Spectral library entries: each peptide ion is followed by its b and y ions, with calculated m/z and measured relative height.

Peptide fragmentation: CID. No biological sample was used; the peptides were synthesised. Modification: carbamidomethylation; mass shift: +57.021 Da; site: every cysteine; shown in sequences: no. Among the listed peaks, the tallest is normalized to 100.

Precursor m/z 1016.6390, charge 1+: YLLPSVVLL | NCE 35
m/z:885.5444; RelativeIntensity:100; annotation:b8 / m/z:772.4603; RelativeIntensity:88; annotation:b7 / m/z:627.4076; RelativeIntensity:69; annotation:y6 / m/z:673.3920; RelativeIntensity:35; annotation:b6 / m/z:740.4916; RelativeIntensity:25; annotation:y7 / m/z:574.3235; RelativeIntensity:4; annotation:b5
m/z:390.2387; RelativeIntensity:2; annotation:b3 / m/z:443.3228; RelativeIntensity:1; annotation:y4 / m/z:487.2915; RelativeIntensity:1; annotation:b4 / m/z:530.3548; RelativeIntensity:1; annotation:y5 / m/z:344.2544; RelativeIntensity:1; annotation:y3 / m/z:853.5757; RelativeIntensity:1; annotation:y8

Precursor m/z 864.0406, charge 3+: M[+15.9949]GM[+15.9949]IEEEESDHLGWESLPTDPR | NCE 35
m/z:1159.9750; RelativeIntensity:100; annotation:b20(2+) / m/z:272.1717; RelativeIntensity:33; annotation:y2 / m/z:1003.4113; RelativeIntensity:27; annotation:b17(2+) / m/z:585.2991; RelativeIntensity:23; annotation:y5 / m/z:1063.4691; RelativeIntensity:18; annotation:y18(2+) / m/z:852.3114; RelativeIntensity:16; annotation:b7
m/z:1120.0111; RelativeIntensity:14; annotation:y19(2+) / m/z:903.3533; RelativeIntensity:14; annotation:b15(2+) / m/z:946.8693; RelativeIntensity:10; annotation:b16(2+) / m/z:998.9478; RelativeIntensity:10; annotation:y17(2+) / m/z:1157.5586; RelativeIntensity:7; annotation:y10 / m/z:785.4152; RelativeIntensity:7; annotation:y7
m/z:914.4578; RelativeIntensity:7; annotation:y8 / m/z:717.2816; RelativeIntensity:6; annotation:b12(2+) / m/z:723.2688; RelativeIntensity:5; annotation:b6 / m/z:981.3540; RelativeIntensity:5; annotation:b8 / m/z:660.7396; RelativeIntensity:5; annotation:b11(2+) / m/z:805.3839; RelativeIntensity:4; annotation:y14(2+)
m/z:1100.5371; RelativeIntensity:4; annotation:y9 / m/z:745.7924; RelativeIntensity:4; annotation:b13(2+) / m/z:698.3832; RelativeIntensity:4; annotation:y6 / m/z:594.2262; RelativeIntensity:4; annotation:b5 / m/z:934.4265; RelativeIntensity:4; annotation:y16(2+) / m/z:1433.5559; RelativeIntensity:3; annotation:b12
m/z:352.0995; RelativeIntensity:3; annotation:b3 / m/z:704.3544; RelativeIntensity:3; annotation:y12(2+) / m/z:1102.4615; RelativeIntensity:3; annotation:b19(2+) / m/z:1222.0396; RelativeIntensity:3; annotation:y21(2+) / m/z:1805.6993; RelativeIntensity:2; annotation:b15 / m/z:761.8679; RelativeIntensity:2; annotation:y13(2+)
m/z:579.2829; RelativeIntensity:2; annotation:y10(2+) / m/z:1676.6567; RelativeIntensity:2; annotation:b14 / m/z:1183.4130; RelativeIntensity:2; annotation:b10 / m/z:465.1836; RelativeIntensity:2; annotation:b4 / m/z:457.7325; RelativeIntensity:2; annotation:y8(2+) / m/z:488.2463; RelativeIntensity:2; annotation:y4
m/z:1320.4718; RelativeIntensity:1; annotation:b11 / m/z:550.7722; RelativeIntensity:1; annotation:y9(2+) / m/z:387.1987; RelativeIntensity:1; annotation:y3 / m/z:1051.9377; RelativeIntensity:1; annotation:b18(2+) / m/z:1490.5774; RelativeIntensity:1; annotation:b13 / m/z:244.6268; RelativeIntensity:1; annotation:y4(2+)
m/z:1068.3860; RelativeIntensity:1; annotation:b9 / m/z:1270.6426; RelativeIntensity:1; annotation:y11 / m/z:869.9052; RelativeIntensity:1; annotation:y15(2+) / m/z:393.2112; RelativeIntensity:1; annotation:y7(2+) / m/z:1407.7015; RelativeIntensity:1; annotation:y12 / m/z:1892.7313; RelativeIntensity:1; annotation:b16
m/z:293.1532; RelativeIntensity:1; annotation:y5(2+) / m/z:1522.7285; RelativeIntensity:1; annotation:y13

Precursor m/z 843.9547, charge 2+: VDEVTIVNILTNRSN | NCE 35
m/z:931.4955; RelativeIntensity:100; annotation:y8 / m/z:734.4119; RelativeIntensity:89; annotation:b13(2+) / m/z:1030.5640; RelativeIntensity:87; annotation:y9 / m/z:591.2845; RelativeIntensity:81; annotation:y5 / m/z:704.3686; RelativeIntensity:70; annotation:y6 / m/z:777.9279; RelativeIntensity:66; annotation:b14(2+)
m/z:983.5408; RelativeIntensity:44; annotation:b9 / m/z:1096.6249; RelativeIntensity:41; annotation:b10 / m/z:1244.6957; RelativeIntensity:33; annotation:y11 / m/z:657.3454; RelativeIntensity:30; annotation:b6 / m/z:490.2368; RelativeIntensity:28; annotation:y4 / m/z:756.4138; RelativeIntensity:27; annotation:b7
m/z:817.4526; RelativeIntensity:26; annotation:y7 / m/z:1143.6481; RelativeIntensity:24; annotation:y10 / m/z:1467.8165; RelativeIntensity:22; annotation:b13 / m/z:376.1939; RelativeIntensity:15; annotation:y3 / m/z:1197.6725; RelativeIntensity:13; annotation:b11 / m/z:344.1452; RelativeIntensity:12; annotation:b3
m/z:443.2137; RelativeIntensity:11; annotation:b4 / m/z:1311.7155; RelativeIntensity:9; annotation:b12 / m/z:870.4567; RelativeIntensity:8; annotation:b8 / m/z:544.2613; RelativeIntensity:7; annotation:b5 / m/z:736.9070; RelativeIntensity:6; annotation:y13(2+) / m/z:1343.7642; RelativeIntensity:4; annotation:y12
m/z:794.4205; RelativeIntensity:3; annotation:y14(2+) / m/z:572.3276; RelativeIntensity:3; annotation:y10(2+) / m/z:672.3857; RelativeIntensity:3; annotation:y12(2+) / m/z:409.2299; RelativeIntensity:1; annotation:y7(2+) / m/z:1472.8068; RelativeIntensity:1; annotation:y13 / m/z:1554.8486; RelativeIntensity:1; annotation:b14
m/z:466.2514; RelativeIntensity:1; annotation:y8(2+)

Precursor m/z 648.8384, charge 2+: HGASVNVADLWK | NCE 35
m/z:851.4006; RelativeIntensity:100; annotation:b9 / m/z:964.4847; RelativeIntensity:90; annotation:b10 / m/z:1159.6106; RelativeIntensity:90; annotation:y11 / m/z:1102.5891; RelativeIntensity:73; annotation:y10 / m/z:1031.5520; RelativeIntensity:64; annotation:y9 / m/z:446.2762; RelativeIntensity:55; annotation:y3
m/z:1150.5640; RelativeIntensity:38; annotation:b11 / m/z:845.4516; RelativeIntensity:38; annotation:y7 / m/z:333.1719; RelativeIntensity:35; annotation:b7(2+) / m/z:333.1921; RelativeIntensity:35; annotation:y2 / m/z:632.3402; RelativeIntensity:26; annotation:y5 / m/z:944.5200; RelativeIntensity:20; annotation:y8
m/z:561.3031; RelativeIntensity:19; annotation:y4 / m/z:195.0876; RelativeIntensity:18; annotation:b2 / m/z:665.3365; RelativeIntensity:17; annotation:b7 / m/z:736.3737; RelativeIntensity:15; annotation:b8 / m/z:266.1248; RelativeIntensity:14; annotation:b3 / m/z:566.2681; RelativeIntensity:14; annotation:b6
m/z:452.2252; RelativeIntensity:12; annotation:b5 / m/z:575.7856; RelativeIntensity:12; annotation:b11(2+) / m/z:731.4086; RelativeIntensity:9; annotation:y6 / m/z:353.1568; RelativeIntensity:7; annotation:b4 / m/z:482.7460; RelativeIntensity:3; annotation:b10(2+) / m/z:368.6905; RelativeIntensity:3; annotation:b8(2+)
m/z:426.2039; RelativeIntensity:3; annotation:b9(2+) / m/z:283.6377; RelativeIntensity:1; annotation:b6(2+) / m/z:580.3090; RelativeIntensity:1; annotation:y11(2+) / m/z:516.2797; RelativeIntensity:1; annotation:y9(2+) / m/z:472.7636; RelativeIntensity:1; annotation:y8(2+) / m/z:423.2294; RelativeIntensity:1; annotation:y7(2+)
m/z:366.2080; RelativeIntensity:1; annotation:y6(2+)

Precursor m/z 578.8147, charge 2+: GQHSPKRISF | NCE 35
m/z:747.4512; RelativeIntensity:100; annotation:y6 / m/z:486.2747; RelativeIntensity:82; annotation:y8(2+) / m/z:496.2752; RelativeIntensity:65; annotation:b9(2+) / m/z:834.4832; RelativeIntensity:65; annotation:y7 / m/z:410.1783; RelativeIntensity:34; annotation:b4 / m/z:452.7592; RelativeIntensity:19; annotation:b8(2+)
m/z:522.3035; RelativeIntensity:19; annotation:y4 / m/z:323.1462; RelativeIntensity:14; annotation:b3 / m/z:971.5421; RelativeIntensity:11; annotation:y8 / m/z:166.0863; RelativeIntensity:7; annotation:y1 / m/z:417.7452; RelativeIntensity:7; annotation:y7(2+) / m/z:396.2172; RelativeIntensity:6; annotation:b7(2+)
m/z:791.4271; RelativeIntensity:5; annotation:b7 / m/z:650.3984; RelativeIntensity:5; annotation:y5 / m/z:635.3260; RelativeIntensity:4; annotation:b6 / m/z:366.2024; RelativeIntensity:4; annotation:y3 / m/z:550.3040; RelativeIntensity:3; annotation:y9(2+) / m/z:186.0873; RelativeIntensity:3; annotation:b2
m/z:253.1183; RelativeIntensity:3; annotation:y2 / m/z:991.5432; RelativeIntensity:2; annotation:b9 / m/z:507.2310; RelativeIntensity:2; annotation:b5 / m/z:904.5112; RelativeIntensity:2; annotation:b8 / m/z:374.2292; RelativeIntensity:2; annotation:y6(2+) / m/z:254.1192; RelativeIntensity:1; annotation:b5(2+)
m/z:318.1666; RelativeIntensity:1; annotation:b6(2+)

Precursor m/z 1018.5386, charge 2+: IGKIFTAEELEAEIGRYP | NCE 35
m/z:961.0069; RelativeIntensity:100; annotation:b17(2+) / m/z:879.4753; RelativeIntensity:30; annotation:b16(2+) / m/z:805.4203; RelativeIntensity:22; annotation:y7 / m/z:933.4858; RelativeIntensity:17; annotation:y16(2+) / m/z:961.9965; RelativeIntensity:16; annotation:y17(2+) / m/z:1376.6692; RelativeIntensity:16; annotation:y12
m/z:934.4629; RelativeIntensity:15; annotation:y8 / m/z:1544.8207; RelativeIntensity:15; annotation:b14 / m/z:1624.7853; RelativeIntensity:13; annotation:y14 / m/z:1047.5470; RelativeIntensity:13; annotation:y9 / m/z:1305.6321; RelativeIntensity:13; annotation:y11 / m/z:492.2565; RelativeIntensity:12; annotation:y4
m/z:1102.6143; RelativeIntensity:9; annotation:b10 / m/z:989.5302; RelativeIntensity:9; annotation:b9 / m/z:605.3406; RelativeIntensity:9; annotation:y5 / m/z:660.4079; RelativeIntensity:8; annotation:b6 / m/z:734.3832; RelativeIntensity:7; annotation:y6 / m/z:1231.6569; RelativeIntensity:6; annotation:b11
m/z:1477.7169; RelativeIntensity:6; annotation:y13 / m/z:1431.7366; RelativeIntensity:5; annotation:b13 / m/z:1302.6940; RelativeIntensity:5; annotation:b12 / m/z:731.4450; RelativeIntensity:5; annotation:b7 / m/z:860.4876; RelativeIntensity:5; annotation:b8 / m/z:739.3621; RelativeIntensity:4; annotation:y13(2+)
m/z:1176.5895; RelativeIntensity:3; annotation:y10 / m/z:559.3602; RelativeIntensity:3; annotation:b5 / m/z:435.2350; RelativeIntensity:3; annotation:y3 / m/z:1737.8694; RelativeIntensity:3; annotation:y15 / m/z:688.8383; RelativeIntensity:2; annotation:y12(2+) / m/z:1601.8422; RelativeIntensity:2; annotation:b15
m/z:801.4247; RelativeIntensity:2; annotation:b15(2+) / m/z:524.2771; RelativeIntensity:1; annotation:y9(2+) / m/z:495.2687; RelativeIntensity:1; annotation:b9(2+) / m/z:299.2078; RelativeIntensity:1; annotation:b3 / m/z:412.2918; RelativeIntensity:1; annotation:b4 / m/z:1921.0066; RelativeIntensity:1; annotation:b17

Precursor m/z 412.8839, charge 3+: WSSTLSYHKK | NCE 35
m/z:525.7825; RelativeIntensity:100; annotation:y9(2+) / m/z:482.2665; RelativeIntensity:80; annotation:y8(2+) / m/z:545.7695; RelativeIntensity:42; annotation:b9(2+) / m/z:331.6847; RelativeIntensity:17; annotation:y5(2+) / m/z:438.7505; RelativeIntensity:10; annotation:y7(2+) / m/z:274.1186; RelativeIntensity:8; annotation:b2
m/z:388.2267; RelativeIntensity:8; annotation:y6(2+) / m/z:575.2824; RelativeIntensity:6; annotation:b5 / m/z:575.3300; RelativeIntensity:6; annotation:y4 / m/z:662.3144; RelativeIntensity:5; annotation:b6 / m/z:662.3621; RelativeIntensity:5; annotation:y5 / m/z:275.2078; RelativeIntensity:5; annotation:y2
m/z:147.1128; RelativeIntensity:5; annotation:y1 / m/z:288.1686; RelativeIntensity:4; annotation:y4(2+) / m/z:361.1506; RelativeIntensity:3; annotation:b3 / m/z:462.1983; RelativeIntensity:3; annotation:b4 / m/z:775.4461; RelativeIntensity:1; annotation:y6 / m/z:412.2667; RelativeIntensity:1; annotation:y3
m/z:963.5258; RelativeIntensity:1; annotation:y8 / m/z:962.4366; RelativeIntensity:1; annotation:b8

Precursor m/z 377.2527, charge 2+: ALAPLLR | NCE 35
m/z:569.3770; RelativeIntensity:100; annotation:y5 / m/z:498.3398; RelativeIntensity:85; annotation:y4 / m/z:185.1284; RelativeIntensity:55; annotation:b2 / m/z:256.1656; RelativeIntensity:47; annotation:b3 / m/z:285.1921; RelativeIntensity:30; annotation:y5(2+) / m/z:249.6736; RelativeIntensity:10; annotation:y4(2+)
m/z:341.7342; RelativeIntensity:2; annotation:y6(2+) / m/z:401.2871; RelativeIntensity:1; annotation:y3 / m/z:288.2030; RelativeIntensity:1; annotation:y2 / m/z:579.3865; RelativeIntensity:1; annotation:b6 / m/z:175.1190; RelativeIntensity:1; annotation:y1 / m/z:682.4610; RelativeIntensity:1; annotation:y6
m/z:466.3024; RelativeIntensity:1; annotation:b5 / m/z:353.2183; RelativeIntensity:1; annotation:b4

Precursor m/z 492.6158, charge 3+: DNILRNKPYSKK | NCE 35
m/z:665.3673; RelativeIntensity:100; annotation:b11(2+) / m/z:622.3559; RelativeIntensity:32; annotation:y5 / m/z:623.8851; RelativeIntensity:23; annotation:y10(2+) / m/z:567.3431; RelativeIntensity:22; annotation:y9(2+) / m/z:476.2722; RelativeIntensity:17; annotation:b8(2+) / m/z:230.0771; RelativeIntensity:16; annotation:b2
m/z:854.4843; RelativeIntensity:13; annotation:b7 / m/z:427.7458; RelativeIntensity:13; annotation:b7(2+) / m/z:311.6816; RelativeIntensity:9; annotation:y5(2+) / m/z:456.2453; RelativeIntensity:8; annotation:b4 / m/z:525.3031; RelativeIntensity:8; annotation:y4 / m/z:612.3464; RelativeIntensity:7; annotation:b5
m/z:343.1612; RelativeIntensity:5; annotation:b3 / m/z:726.3893; RelativeIntensity:5; annotation:b6 / m/z:601.3198; RelativeIntensity:4; annotation:b10(2+) / m/z:147.1128; RelativeIntensity:4; annotation:y1 / m/z:510.8011; RelativeIntensity:4; annotation:y8(2+) / m/z:557.8038; RelativeIntensity:3; annotation:b9(2+)
m/z:362.2398; RelativeIntensity:3; annotation:y3 / m/z:680.9066; RelativeIntensity:2; annotation:y11(2+) / m/z:275.2078; RelativeIntensity:1; annotation:y2 / m/z:750.4509; RelativeIntensity:1; annotation:y6 / m/z:263.1552; RelativeIntensity:1; annotation:y4(2+) / m/z:1114.6003; RelativeIntensity:1; annotation:b9
m/z:864.4938; RelativeIntensity:1; annotation:y7 / m/z:306.6768; RelativeIntensity:1; annotation:b5(2+) / m/z:1020.5949; RelativeIntensity:1; annotation:y8 / m/z:1201.6324; RelativeIntensity:1; annotation:b10 / m/z:951.5370; RelativeIntensity:1; annotation:b8 / m/z:1360.8059; RelativeIntensity:1; annotation:y11

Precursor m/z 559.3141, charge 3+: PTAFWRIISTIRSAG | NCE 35
m/z:536.8005; RelativeIntensity:100; annotation:b9(2+) / m/z:739.4174; RelativeIntensity:60; annotation:y13(2+) / m/z:789.9412; RelativeIntensity:33; annotation:y14(2+) / m/z:703.8988; RelativeIntensity:16; annotation:y12(2+) / m/z:630.3646; RelativeIntensity:11; annotation:y11(2+) / m/z:691.3734; RelativeIntensity:10; annotation:y7
m/z:493.2845; RelativeIntensity:8; annotation:b8(2+) / m/z:459.2744; RelativeIntensity:7; annotation:y9(2+) / m/z:503.2936; RelativeIntensity:5; annotation:y5 / m/z:436.7425; RelativeIntensity:4; annotation:b7(2+) / m/z:380.2005; RelativeIntensity:3; annotation:b6(2+) / m/z:872.4777; RelativeIntensity:3; annotation:b7
m/z:804.4574; RelativeIntensity:3; annotation:y8 / m/z:604.3413; RelativeIntensity:2; annotation:y6 / m/z:199.1077; RelativeIntensity:2; annotation:b2 / m/z:417.2133; RelativeIntensity:2; annotation:b4 / m/z:917.5414; RelativeIntensity:2; annotation:y9 / m/z:270.1448; RelativeIntensity:2; annotation:b3
m/z:390.2096; RelativeIntensity:2; annotation:y4 / m/z:252.1505; RelativeIntensity:1; annotation:y5(2+) / m/z:402.7323; RelativeIntensity:1; annotation:y8(2+) / m/z:765.4330; RelativeIntensity:1; annotation:b13(2+) / m/z:759.3937; RelativeIntensity:1; annotation:b6 / m/z:721.9170; RelativeIntensity:1; annotation:b12(2+)
m/z:603.2925; RelativeIntensity:1; annotation:b5 / m/z:587.3244; RelativeIntensity:1; annotation:b10(2+) / m/z:985.5618; RelativeIntensity:1; annotation:b8 / m/z:346.1903; RelativeIntensity:1; annotation:y7(2+) / m/z:1173.6415; RelativeIntensity:1; annotation:b10 / m/z:234.1084; RelativeIntensity:1; annotation:y3

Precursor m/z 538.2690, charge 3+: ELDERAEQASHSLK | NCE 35
m/z:685.8366; RelativeIntensity:100; annotation:y12(2+) / m/z:642.3569; RelativeIntensity:49; annotation:y6 / m/z:571.3198; RelativeIntensity:38; annotation:y5 / m/z:628.3231; RelativeIntensity:32; annotation:y11(2+) / m/z:770.4155; RelativeIntensity:22; annotation:y7 / m/z:643.3046; RelativeIntensity:17; annotation:b5
m/z:563.8018; RelativeIntensity:14; annotation:y10(2+) / m/z:733.8472; RelativeIntensity:14; annotation:b13(2+) / m/z:484.2878; RelativeIntensity:13; annotation:y4 / m/z:677.3051; RelativeIntensity:13; annotation:b12(2+) / m/z:385.7114; RelativeIntensity:13; annotation:y7(2+) / m/z:347.2289; RelativeIntensity:11; annotation:y3
m/z:260.1969; RelativeIntensity:9; annotation:y2 / m/z:485.7513; RelativeIntensity:9; annotation:y9(2+) / m/z:321.6821; RelativeIntensity:8; annotation:y6(2+) / m/z:322.1559; RelativeIntensity:8; annotation:b5(2+) / m/z:486.2251; RelativeIntensity:8; annotation:b8(2+) / m/z:286.1635; RelativeIntensity:7; annotation:y5(2+)
m/z:742.3786; RelativeIntensity:6; annotation:y13(2+) / m/z:357.6745; RelativeIntensity:5; annotation:b6(2+) / m/z:422.1958; RelativeIntensity:5; annotation:b7(2+) / m/z:521.7437; RelativeIntensity:4; annotation:b9(2+) / m/z:243.1339; RelativeIntensity:4; annotation:b2 / m/z:450.2327; RelativeIntensity:3; annotation:y8(2+)
m/z:633.7891; RelativeIntensity:3; annotation:b11(2+) / m/z:843.3843; RelativeIntensity:3; annotation:b7 / m/z:242.6475; RelativeIntensity:3; annotation:y4(2+) / m/z:899.4581; RelativeIntensity:2; annotation:y8 / m/z:358.1609; RelativeIntensity:2; annotation:b3 / m/z:565.2596; RelativeIntensity:1; annotation:b10(2+)
m/z:714.3417; RelativeIntensity:1; annotation:b6 / m/z:970.4952; RelativeIntensity:1; annotation:y9 / m/z:971.4429; RelativeIntensity:1; annotation:b8 / m/z:1042.4800; RelativeIntensity:1; annotation:b9 / m/z:1129.5120; RelativeIntensity:1; annotation:b10 / m/z:174.1181; RelativeIntensity:1; annotation:y3(2+)
m/z:147.1128; RelativeIntensity:1; annotation:y1

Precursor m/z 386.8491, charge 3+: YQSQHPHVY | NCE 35
m/z:434.2090; RelativeIntensity:100; annotation:y7(2+) / m/z:498.2383; RelativeIntensity:56; annotation:y8(2+) / m/z:489.2330; RelativeIntensity:39; annotation:b8(2+) / m/z:439.6988; RelativeIntensity:37; annotation:b7(2+) / m/z:292.1292; RelativeIntensity:32; annotation:b2 / m/z:182.0812; RelativeIntensity:23; annotation:y1
m/z:515.2612; RelativeIntensity:22; annotation:y4 / m/z:281.1496; RelativeIntensity:15; annotation:y2 / m/z:322.6430; RelativeIntensity:14; annotation:b5(2+) / m/z:326.6637; RelativeIntensity:7; annotation:y5(2+) / m/z:258.1343; RelativeIntensity:4; annotation:y4(2+) / m/z:652.3202; RelativeIntensity:4; annotation:y5
m/z:644.2787; RelativeIntensity:1; annotation:b5 / m/z:507.2198; RelativeIntensity:1; annotation:b4 / m/z:418.2085; RelativeIntensity:1; annotation:y3 / m/z:878.3904; RelativeIntensity:1; annotation:b7 / m/z:379.1612; RelativeIntensity:1; annotation:b3 / m/z:390.6930; RelativeIntensity:1; annotation:y6(2+)
m/z:741.3315; RelativeIntensity:1; annotation:b6 / m/z:780.3787; RelativeIntensity:1; annotation:y6 / m/z:867.4108; RelativeIntensity:1; annotation:y7

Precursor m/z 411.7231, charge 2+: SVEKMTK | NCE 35
m/z:636.3385; RelativeIntensity:100; annotation:y5 / m/z:187.1077; RelativeIntensity:21; annotation:b2 / m/z:507.2959; RelativeIntensity:17; annotation:y4 / m/z:368.2071; RelativeIntensity:10; annotation:y6(2+) / m/z:379.2010; RelativeIntensity:10; annotation:y3 / m/z:676.3334; RelativeIntensity:9; annotation:b6
m/z:147.1128; RelativeIntensity:5; annotation:y1 / m/z:318.6729; RelativeIntensity:5; annotation:y5(2+) / m/z:248.1605; RelativeIntensity:4; annotation:y2 / m/z:575.2858; RelativeIntensity:4; annotation:b5 / m/z:316.1503; RelativeIntensity:3; annotation:b3 / m/z:444.2453; RelativeIntensity:2; annotation:b4
m/z:735.4069; RelativeIntensity:1; annotation:y6 / m/z:254.1516; RelativeIntensity:1; annotation:y4(2+) / m/z:288.1465; RelativeIntensity:1; annotation:b5(2+)

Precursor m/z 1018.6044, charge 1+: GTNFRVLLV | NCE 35
m/z:901.5254; RelativeIntensity:100; annotation:b8 / m/z:576.2889; RelativeIntensity:38; annotation:b5 / m/z:788.4413; RelativeIntensity:26; annotation:b7 / m/z:746.4923; RelativeIntensity:17; annotation:y6 / m/z:675.3573; RelativeIntensity:10; annotation:b6 / m/z:420.1878; RelativeIntensity:5; annotation:b4
m/z:860.5353; RelativeIntensity:3; annotation:y7 / m/z:599.4239; RelativeIntensity:3; annotation:y5 / m/z:961.5829; RelativeIntensity:2; annotation:y8 / m/z:344.2544; RelativeIntensity:1; annotation:y3